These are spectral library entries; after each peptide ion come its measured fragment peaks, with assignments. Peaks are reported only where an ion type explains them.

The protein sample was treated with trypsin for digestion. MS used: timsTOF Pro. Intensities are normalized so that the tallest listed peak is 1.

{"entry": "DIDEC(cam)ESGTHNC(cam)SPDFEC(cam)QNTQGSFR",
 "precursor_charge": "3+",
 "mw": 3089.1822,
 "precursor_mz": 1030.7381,
 "x": [3090.1873,2747.0569,2681.9607,2624.9426,2618.0068,2607.9492,2496.8896,2457.9868,2328.9399,2281.8042,2241.9155,1993.7123,1585.6677,1505.5161,1373.5840,1226.5205,1097.4849,937.4490,849.2988,836.8574,809.3886,695.3444,594.3000,473.1887,466.2393],
 "h": [1.00,0.02,0.01,0.03,0.04,0.01,0.02,0.02,0.02,0.02,0.02,0.02,0.08,0.03,0.03,0.02,0.04,0.02,0.01,0.01,0.04,0.02,0.03,0.01,0.03],
 "label": ["parent","y23","b23","b22","y22","b22-NH3","b21","y21","y20","b19","y19","b17","y13","b13","y11","y10","y9","y8","b7","y14^2","y7","y6","y5","b4","y4"]}
Estimated confidence: 99%

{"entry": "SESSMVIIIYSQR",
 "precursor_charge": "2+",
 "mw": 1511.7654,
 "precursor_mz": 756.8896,
 "x": [1296.6947,1122.6321,991.5922,892.5217,779.4376,734.3339,716.3251,666.3554,649.3339,621.2508,603.2430,593.2617,553.2720,522.1863,504.1729,494.1900,405.1800,390.2047,373.1315,286.0996,217.0794],
 "h": [0.04,0.11,0.48,1.00,0.83,0.04,0.03,0.49,0.04,0.10,0.10,0.05,0.22,0.08,0.09,0.03,0.06,0.07,0.11,0.04,0.03],
 "label": ["y11","y9","y8","y7","y6","b7","b7-H2O","y5","y5-NH3","b6","b6-H2O","a6","y4","b5","b5-H2O","a5","internal SSMV","y3","b4-H2O","b3-H2O","b2"]}
Estimated confidence: 99%